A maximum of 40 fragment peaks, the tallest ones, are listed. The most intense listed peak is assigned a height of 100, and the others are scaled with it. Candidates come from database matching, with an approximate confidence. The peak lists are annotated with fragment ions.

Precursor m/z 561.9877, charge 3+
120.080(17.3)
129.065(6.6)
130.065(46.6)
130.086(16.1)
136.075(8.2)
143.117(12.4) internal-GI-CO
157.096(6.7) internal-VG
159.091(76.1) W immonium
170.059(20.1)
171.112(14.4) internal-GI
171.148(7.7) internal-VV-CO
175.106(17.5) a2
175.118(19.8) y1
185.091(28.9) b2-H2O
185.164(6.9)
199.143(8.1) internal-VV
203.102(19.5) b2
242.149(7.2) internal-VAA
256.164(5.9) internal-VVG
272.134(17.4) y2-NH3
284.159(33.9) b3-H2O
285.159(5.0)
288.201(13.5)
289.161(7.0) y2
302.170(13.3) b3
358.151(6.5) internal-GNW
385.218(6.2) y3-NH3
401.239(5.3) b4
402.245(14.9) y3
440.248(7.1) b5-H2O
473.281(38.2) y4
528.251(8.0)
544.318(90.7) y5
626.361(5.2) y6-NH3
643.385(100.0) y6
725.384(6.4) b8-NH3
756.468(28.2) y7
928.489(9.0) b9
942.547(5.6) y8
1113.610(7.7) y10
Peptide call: TTVVGIGNWLVAALNR
Match confidence: very high, 99%
Modified residues: none; Formula: C76H126N22O21; Calculated monoisotopic mass: 1682.9468 Da; Precursor mass error: -3.3 ppm; Protein: Dyp-type peroxidase (NITMOv2_0083, A0A0K2G6G9); Location: 44-59; Protein's organism: Nitrospira moscoviensis; Order taken from the database: G5-I6, G7-N8

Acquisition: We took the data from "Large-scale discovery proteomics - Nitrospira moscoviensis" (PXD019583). This one is from Nitrospira moscoviensis. Sample conditions: run type: fraction series; strain: M-1; genome: NZ_CP011801.1; material: cells; medium: NOB mineral salts medium with nitrite; setting: membrane bioreactor, steady state; extract: soluble protein fraction, high pH reversed-phase fractionated; fraction: high pH fraction 8. Enzyme: trypsin. Acquisition instrument: Q Exactive.